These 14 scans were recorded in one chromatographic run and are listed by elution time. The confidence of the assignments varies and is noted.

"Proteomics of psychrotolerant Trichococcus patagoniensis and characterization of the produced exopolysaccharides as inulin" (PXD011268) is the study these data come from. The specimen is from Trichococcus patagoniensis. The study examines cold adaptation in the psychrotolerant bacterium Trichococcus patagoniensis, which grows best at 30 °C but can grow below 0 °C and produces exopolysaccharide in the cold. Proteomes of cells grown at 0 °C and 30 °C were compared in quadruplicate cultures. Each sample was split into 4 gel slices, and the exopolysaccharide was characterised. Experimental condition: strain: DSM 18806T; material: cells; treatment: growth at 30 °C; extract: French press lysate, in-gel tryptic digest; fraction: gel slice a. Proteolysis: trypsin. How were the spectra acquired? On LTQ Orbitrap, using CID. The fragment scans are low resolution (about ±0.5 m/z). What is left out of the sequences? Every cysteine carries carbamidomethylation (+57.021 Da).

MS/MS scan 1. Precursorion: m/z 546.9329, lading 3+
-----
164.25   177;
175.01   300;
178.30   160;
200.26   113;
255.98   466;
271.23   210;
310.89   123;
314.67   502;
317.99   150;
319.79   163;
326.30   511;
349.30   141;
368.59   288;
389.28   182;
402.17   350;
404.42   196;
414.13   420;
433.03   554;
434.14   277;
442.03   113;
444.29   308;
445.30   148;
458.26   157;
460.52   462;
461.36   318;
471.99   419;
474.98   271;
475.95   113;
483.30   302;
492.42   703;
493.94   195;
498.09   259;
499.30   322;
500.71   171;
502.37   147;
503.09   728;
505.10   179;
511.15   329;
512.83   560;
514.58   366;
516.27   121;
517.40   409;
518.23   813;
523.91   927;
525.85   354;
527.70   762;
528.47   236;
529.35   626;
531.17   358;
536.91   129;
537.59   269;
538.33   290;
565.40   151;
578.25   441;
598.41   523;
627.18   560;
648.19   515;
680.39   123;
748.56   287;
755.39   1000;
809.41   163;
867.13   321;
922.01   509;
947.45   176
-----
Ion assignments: no assignments
Best candidate: unassigned

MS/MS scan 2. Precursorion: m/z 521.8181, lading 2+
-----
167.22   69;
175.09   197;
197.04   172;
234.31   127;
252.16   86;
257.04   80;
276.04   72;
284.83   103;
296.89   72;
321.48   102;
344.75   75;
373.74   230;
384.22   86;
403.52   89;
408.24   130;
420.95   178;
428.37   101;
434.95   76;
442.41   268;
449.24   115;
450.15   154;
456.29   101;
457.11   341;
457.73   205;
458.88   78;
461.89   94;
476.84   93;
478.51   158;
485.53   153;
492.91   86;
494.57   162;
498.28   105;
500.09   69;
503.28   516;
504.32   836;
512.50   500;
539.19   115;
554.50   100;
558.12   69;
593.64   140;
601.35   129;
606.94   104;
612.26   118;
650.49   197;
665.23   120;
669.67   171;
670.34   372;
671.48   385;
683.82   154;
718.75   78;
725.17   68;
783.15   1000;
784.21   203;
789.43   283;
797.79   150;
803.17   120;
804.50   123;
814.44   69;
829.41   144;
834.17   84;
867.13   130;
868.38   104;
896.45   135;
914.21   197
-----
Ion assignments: b2-17 (197.04); b4 (442.41); parent-18^2+ (512.50); y5 (601.35); b6 (670.34); b7 (783.15); b7 M+1 (784.21); y7 (829.41); b8 (896.45)
Best candidate: GRVEVEILK
Probability correct: 90%
Modifications: none | Chemical formula: C46H83N13O14 | Intensity explained: 26% | Taxon: Trichococcus patagoniensis

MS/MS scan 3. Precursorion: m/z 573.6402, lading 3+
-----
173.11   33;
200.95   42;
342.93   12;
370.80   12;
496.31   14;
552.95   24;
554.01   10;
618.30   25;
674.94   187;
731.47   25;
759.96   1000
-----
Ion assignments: a2 (173.11); b2 (200.95); y10^2+ (618.30); y11^2+ (674.94); y13^2+ (759.96)
Best candidate: TVGIIEDNKVDQIM[+15.9949]K
Probability correct: 90%
Modifications: oxidation on M14 | Chemical formula: C73H127N19O26S | Intensity explained: 93% | Taxon: Trichococcus patagoniensis

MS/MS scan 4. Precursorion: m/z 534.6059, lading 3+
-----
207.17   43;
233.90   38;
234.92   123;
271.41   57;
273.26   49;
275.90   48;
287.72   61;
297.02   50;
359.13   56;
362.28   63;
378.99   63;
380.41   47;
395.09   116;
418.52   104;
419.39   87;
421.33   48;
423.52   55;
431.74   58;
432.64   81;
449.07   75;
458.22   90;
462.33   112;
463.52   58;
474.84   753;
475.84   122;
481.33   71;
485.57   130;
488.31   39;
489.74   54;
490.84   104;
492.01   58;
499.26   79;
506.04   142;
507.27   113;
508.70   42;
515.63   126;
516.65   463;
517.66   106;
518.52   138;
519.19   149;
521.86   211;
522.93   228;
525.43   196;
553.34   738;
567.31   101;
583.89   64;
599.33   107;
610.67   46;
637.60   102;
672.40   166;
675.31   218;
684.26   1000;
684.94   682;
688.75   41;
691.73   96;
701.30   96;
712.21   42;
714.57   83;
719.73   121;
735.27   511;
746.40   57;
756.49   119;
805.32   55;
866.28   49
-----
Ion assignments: no assignments
Best candidate: not identified

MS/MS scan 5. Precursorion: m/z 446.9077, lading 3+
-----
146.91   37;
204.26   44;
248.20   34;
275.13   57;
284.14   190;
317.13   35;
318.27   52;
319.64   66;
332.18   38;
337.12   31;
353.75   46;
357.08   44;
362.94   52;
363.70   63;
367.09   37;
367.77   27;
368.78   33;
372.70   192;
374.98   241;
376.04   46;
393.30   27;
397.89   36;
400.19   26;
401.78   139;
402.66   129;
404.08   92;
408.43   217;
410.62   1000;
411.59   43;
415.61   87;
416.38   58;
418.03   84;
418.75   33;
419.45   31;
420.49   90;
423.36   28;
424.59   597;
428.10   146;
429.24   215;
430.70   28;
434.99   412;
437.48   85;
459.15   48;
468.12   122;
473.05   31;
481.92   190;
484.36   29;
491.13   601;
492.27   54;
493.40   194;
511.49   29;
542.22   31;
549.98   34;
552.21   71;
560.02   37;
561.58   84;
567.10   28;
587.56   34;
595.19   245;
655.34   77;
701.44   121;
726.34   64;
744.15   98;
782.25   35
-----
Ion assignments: no assignments
Best candidate: not identified

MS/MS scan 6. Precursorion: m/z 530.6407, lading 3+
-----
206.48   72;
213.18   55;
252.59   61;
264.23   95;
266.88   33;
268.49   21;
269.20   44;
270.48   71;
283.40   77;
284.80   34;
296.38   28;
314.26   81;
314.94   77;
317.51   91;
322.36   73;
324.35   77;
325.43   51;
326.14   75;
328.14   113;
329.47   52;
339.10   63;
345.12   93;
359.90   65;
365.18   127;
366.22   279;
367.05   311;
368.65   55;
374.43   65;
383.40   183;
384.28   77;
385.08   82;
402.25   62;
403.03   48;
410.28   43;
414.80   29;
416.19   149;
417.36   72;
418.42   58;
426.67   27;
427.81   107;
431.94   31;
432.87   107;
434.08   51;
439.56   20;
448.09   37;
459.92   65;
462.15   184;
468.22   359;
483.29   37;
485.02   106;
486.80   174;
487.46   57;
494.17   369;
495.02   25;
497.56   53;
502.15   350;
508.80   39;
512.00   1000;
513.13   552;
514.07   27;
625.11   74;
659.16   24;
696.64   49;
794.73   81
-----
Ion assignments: no assignments
Best candidate: no reliable match

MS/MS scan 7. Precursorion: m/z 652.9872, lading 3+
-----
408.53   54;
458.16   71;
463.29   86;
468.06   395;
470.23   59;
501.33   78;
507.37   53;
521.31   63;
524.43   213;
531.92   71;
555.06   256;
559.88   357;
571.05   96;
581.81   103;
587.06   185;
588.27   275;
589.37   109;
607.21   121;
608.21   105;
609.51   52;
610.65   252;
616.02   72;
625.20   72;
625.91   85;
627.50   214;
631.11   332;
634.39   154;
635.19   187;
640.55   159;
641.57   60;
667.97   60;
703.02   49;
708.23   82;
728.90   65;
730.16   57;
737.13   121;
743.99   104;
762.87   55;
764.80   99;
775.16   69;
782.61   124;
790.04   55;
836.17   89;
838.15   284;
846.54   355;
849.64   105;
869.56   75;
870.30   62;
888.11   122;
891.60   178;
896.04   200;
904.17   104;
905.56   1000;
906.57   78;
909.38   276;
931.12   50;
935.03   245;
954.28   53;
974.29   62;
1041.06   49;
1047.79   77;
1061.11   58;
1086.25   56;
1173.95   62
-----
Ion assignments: b10^2+ (468.06); b11^2+ (524.43); b12^2+ (559.88); b13^2+ (610.65); y13^2+ (625.20); b7 or y15-18^2+ (708.23); y7 (737.13); y8 (838.15); y19^2+ (905.56); y9 (909.38)
Best candidate: M[+15.9949]M[+15.9949]ATGIAGIGLATDSMSAVK
Probability correct: 90%
Modifications: oxidation on M1 and oxidation on M2 | Chemical formula: C80H141N21O29S3 | Intensity explained: 34% | Taxon: Trichococcus patagoniensis

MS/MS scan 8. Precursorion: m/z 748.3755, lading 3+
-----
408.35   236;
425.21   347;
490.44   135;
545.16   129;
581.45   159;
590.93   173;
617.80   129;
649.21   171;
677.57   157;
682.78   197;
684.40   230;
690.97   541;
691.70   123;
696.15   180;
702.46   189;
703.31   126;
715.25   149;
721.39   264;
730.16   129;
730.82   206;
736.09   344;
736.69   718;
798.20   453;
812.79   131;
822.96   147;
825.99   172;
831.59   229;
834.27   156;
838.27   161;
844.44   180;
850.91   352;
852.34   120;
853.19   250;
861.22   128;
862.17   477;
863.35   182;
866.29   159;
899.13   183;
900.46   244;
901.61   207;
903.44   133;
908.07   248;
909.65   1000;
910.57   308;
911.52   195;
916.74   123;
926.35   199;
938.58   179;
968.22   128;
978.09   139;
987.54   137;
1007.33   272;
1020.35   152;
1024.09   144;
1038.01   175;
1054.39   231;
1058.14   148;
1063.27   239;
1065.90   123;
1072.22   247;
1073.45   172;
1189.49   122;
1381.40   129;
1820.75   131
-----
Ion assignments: no assignments
Best candidate: unassigned

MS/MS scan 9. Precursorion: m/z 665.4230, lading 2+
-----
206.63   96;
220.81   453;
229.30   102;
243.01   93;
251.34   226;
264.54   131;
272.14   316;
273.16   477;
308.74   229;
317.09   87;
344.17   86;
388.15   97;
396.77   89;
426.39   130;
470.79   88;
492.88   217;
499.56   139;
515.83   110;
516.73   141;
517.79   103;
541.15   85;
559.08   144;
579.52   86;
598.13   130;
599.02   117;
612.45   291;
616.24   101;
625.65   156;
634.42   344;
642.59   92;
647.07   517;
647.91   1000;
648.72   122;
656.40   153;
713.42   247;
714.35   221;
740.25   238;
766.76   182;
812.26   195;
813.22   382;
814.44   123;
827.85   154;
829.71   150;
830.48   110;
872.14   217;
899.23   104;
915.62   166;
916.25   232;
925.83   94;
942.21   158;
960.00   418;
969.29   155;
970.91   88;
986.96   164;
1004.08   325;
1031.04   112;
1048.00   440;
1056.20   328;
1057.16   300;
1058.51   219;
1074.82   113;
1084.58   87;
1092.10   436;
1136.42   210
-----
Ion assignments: no assignments
Best candidate: no reliable match

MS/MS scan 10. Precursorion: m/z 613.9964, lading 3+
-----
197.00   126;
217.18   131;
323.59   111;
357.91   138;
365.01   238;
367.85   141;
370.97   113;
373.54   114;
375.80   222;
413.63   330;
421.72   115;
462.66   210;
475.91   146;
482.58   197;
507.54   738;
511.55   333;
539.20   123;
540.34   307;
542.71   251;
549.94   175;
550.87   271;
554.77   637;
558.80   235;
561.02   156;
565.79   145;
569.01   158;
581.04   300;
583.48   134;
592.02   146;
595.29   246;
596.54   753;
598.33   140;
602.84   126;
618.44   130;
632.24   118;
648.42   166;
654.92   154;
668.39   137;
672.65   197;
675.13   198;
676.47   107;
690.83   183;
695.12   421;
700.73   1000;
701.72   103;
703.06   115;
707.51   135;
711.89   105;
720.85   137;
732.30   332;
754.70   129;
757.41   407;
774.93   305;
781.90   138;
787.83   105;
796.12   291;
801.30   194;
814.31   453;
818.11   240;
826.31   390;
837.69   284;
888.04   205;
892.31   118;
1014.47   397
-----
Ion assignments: b7^2+ (413.63); y9^2+ (507.54); b9^2+ (511.55); b11-18^2+ (602.84); b12^2+ (668.39); b6 or y12^2+ (695.12); b13^2+ (732.30); y7-17 (801.30); b7 (826.31); y9 (1014.47)
Best candidate: LHEAPFMPVSLLQETK
Probability correct: 45%

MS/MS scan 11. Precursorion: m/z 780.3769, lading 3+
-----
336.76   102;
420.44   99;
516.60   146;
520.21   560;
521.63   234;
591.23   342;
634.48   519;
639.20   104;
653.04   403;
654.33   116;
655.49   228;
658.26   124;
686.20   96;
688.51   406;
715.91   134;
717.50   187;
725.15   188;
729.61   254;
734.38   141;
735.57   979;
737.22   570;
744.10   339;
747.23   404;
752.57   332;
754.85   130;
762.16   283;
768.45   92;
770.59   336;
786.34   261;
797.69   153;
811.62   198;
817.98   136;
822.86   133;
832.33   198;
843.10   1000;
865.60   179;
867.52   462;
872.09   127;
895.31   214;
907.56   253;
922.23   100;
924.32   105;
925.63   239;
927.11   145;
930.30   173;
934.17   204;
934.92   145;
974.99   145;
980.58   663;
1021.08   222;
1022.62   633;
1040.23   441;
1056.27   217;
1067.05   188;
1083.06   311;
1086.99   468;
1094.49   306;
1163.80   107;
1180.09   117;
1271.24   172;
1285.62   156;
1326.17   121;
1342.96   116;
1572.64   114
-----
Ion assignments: no assignments
Best candidate: no peptide assigned

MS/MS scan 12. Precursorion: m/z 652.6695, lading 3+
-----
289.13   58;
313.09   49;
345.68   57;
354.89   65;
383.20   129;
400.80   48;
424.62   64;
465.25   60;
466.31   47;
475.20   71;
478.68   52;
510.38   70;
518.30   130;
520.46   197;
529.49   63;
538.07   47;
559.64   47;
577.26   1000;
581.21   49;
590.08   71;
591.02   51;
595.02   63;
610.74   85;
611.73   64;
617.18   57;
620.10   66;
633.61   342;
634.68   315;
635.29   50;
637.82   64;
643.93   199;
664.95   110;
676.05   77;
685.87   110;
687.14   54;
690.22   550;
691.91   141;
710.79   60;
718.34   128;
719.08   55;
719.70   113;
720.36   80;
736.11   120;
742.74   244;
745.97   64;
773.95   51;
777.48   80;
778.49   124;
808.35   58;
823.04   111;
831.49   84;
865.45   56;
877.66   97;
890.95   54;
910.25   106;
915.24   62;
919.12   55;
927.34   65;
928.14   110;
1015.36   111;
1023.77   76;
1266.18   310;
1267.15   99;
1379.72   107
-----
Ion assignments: y5^2+ (289.13); y6^2+ (345.68); b5 (518.30); y5 (577.26); y11^2+ (610.74); b12^2+ (633.61); y6 (690.22); y13^2+ (719.70); b7 (736.11); b8 (823.04); b9 (910.25); y8-18 (915.24); b12 (1266.18); b12 M+1 (1267.15); b13 (1379.72)
Best candidate: YGLIAFASSLDQIGPM[+15.9949]TR
Probability correct: 99%
Modifications: oxidation on M16 | Chemical formula: C87H138N22O27S | Intensity explained: 44% | Taxon: Trichococcus patagoniensis

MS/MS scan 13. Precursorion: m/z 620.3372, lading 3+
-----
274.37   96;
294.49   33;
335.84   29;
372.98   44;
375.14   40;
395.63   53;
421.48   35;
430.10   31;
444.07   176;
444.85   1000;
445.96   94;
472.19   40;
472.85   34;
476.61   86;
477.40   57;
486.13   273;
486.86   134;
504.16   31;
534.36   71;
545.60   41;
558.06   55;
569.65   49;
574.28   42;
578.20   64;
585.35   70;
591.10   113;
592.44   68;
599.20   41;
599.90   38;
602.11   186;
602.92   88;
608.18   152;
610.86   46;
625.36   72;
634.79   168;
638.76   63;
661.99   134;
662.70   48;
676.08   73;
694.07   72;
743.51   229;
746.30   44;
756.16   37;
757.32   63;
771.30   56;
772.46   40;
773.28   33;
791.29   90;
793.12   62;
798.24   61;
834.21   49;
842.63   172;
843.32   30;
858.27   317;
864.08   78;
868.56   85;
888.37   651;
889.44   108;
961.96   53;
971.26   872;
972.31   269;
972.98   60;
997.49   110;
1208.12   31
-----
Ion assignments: y4 (444.07); y8^2+ (444.85); b9^2+ (486.13); y5 (591.10); b11^2+ (599.20); a6 (602.11); b12^2+ (634.79); y6 (661.99); b14^2+ (743.51); y7 (791.29); b16^2+ (842.63); b8 (858.27); y8 (888.37); y8 M+1 (889.44); b9 (971.26); b9 M+1 (972.31)
Best candidate: KGESLDDLLPEAFAVVR
Probability correct: 99%
Modifications: none | Chemical formula: C83H135N21O27 | Intensity explained: 63% | Taxon: Trichococcus patagoniensis

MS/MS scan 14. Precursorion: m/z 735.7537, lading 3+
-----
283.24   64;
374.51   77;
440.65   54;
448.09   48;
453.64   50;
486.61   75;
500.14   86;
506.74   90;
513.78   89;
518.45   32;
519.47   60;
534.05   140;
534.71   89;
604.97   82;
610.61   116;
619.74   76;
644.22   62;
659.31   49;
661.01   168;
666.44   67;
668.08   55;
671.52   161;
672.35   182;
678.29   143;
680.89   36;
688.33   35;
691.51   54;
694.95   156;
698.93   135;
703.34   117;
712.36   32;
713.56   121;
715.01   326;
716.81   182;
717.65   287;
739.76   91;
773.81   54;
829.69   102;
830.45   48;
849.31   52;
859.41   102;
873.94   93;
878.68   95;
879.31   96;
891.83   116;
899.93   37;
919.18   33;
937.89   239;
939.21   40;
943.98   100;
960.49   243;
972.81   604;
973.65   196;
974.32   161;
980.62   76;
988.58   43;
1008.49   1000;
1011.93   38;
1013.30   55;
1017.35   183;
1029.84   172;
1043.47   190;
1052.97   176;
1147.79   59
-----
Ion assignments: no assignments
Best candidate: unknown